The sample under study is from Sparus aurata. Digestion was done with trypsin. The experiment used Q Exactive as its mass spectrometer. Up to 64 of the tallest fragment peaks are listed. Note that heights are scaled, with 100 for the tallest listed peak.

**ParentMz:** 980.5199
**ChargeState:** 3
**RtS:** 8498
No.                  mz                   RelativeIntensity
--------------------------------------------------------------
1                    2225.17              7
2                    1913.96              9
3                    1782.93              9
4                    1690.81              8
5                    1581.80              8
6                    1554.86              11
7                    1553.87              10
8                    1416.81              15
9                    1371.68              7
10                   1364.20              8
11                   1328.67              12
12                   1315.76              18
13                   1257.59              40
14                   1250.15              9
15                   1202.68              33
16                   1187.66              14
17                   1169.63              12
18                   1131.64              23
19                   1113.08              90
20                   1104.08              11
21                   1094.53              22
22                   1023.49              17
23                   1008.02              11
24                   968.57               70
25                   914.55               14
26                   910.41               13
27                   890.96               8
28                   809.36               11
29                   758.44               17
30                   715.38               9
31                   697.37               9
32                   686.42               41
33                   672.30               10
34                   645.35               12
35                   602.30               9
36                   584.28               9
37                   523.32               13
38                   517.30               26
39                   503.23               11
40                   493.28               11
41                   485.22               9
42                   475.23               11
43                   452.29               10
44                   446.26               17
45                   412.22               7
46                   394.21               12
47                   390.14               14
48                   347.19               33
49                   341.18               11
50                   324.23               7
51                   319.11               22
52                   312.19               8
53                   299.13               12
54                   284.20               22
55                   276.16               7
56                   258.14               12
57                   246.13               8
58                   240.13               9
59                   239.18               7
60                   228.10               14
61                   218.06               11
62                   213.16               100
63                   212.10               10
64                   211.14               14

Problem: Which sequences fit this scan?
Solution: VLATGC[+57.0215]IPLTMGGDHTIAYPILQAVAEK (firm, 99%)

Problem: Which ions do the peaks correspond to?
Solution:
276.16 → y2
347.19 → y3
446.26 → y4
517.30 → y5
645.35 → y6
758.44 → y7
968.57 → y9
1131.64 → y10
1202.68 → y11
1315.76 → y12
1416.81 → y13
1553.87 → y14
1782.93 → y17
1913.96 → y18
1008.02 → y19^2
2225.17 → y21
1113.08 → y21^2
1169.63 → y22^2
1328.67 → y25^2
1364.20 → y26^2
213.16 → b2
284.20 → b3
602.30 → b6
715.38 → b7
258.14 → y2-18
1104.08 → y21-18^2
584.28 → b6-18
697.37 → b7-18
211.14 → IP internal
218.06 → GC[+57.0215] internal
312.19 → PLT internal
319.11 → TGC[+57.0215] internal
324.23 → IPL internal
390.14 → ATGC[+57.0215] internal
452.29 → PILQ internal
523.32 → PILQA internal

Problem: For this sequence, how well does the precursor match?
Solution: With a calculated m/z of 980.5172, the error comes to +2.8 ppm.

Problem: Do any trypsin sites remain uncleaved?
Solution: No site was missed.

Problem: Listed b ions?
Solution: b2, b3, b6 and b7.